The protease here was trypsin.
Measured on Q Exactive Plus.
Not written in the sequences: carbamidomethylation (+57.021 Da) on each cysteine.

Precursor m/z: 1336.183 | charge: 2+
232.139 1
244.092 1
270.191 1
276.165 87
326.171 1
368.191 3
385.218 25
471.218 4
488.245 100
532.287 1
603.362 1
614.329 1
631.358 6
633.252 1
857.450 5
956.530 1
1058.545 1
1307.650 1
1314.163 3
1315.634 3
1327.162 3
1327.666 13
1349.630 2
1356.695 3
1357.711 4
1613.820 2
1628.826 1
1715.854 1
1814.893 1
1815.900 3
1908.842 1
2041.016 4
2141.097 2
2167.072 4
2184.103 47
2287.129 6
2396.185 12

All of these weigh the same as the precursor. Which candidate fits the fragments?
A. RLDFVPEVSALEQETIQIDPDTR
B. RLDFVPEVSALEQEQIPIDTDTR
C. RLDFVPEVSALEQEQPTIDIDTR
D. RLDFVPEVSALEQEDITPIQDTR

Candidate A. Per candidate, the matched b and y ions number 20 for A, 18 for B, 18 for C and 18 for D.

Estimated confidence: very high, 99%
Annotation: b2 (270.191) | y2 (276.165) | int(VPE) (326.171) | b3-NH3 (368.191) | b3 (385.218) | y4-NH3 (471.218) | y4 (488.245) | b4 (532.287) | a5 (603.362) | b11 2+ (614.329) | b5 (631.358) | b7 (857.450) | b8 (956.530) | y9 (1058.545) | y11 (1315.634) | prec-H2O 2+ (1327.162) | prec-NH3 2+ (1327.666) | b12 (1356.695) | b14 (1613.820) | y14 (1628.826) | y15 (1715.854) | y16 (1814.893) | y16 M+1 (1815.900) | y18 (2041.016) | b19-NH3 (2167.072) | b19 (2184.103) | y20 (2287.129) | b21 (2396.185)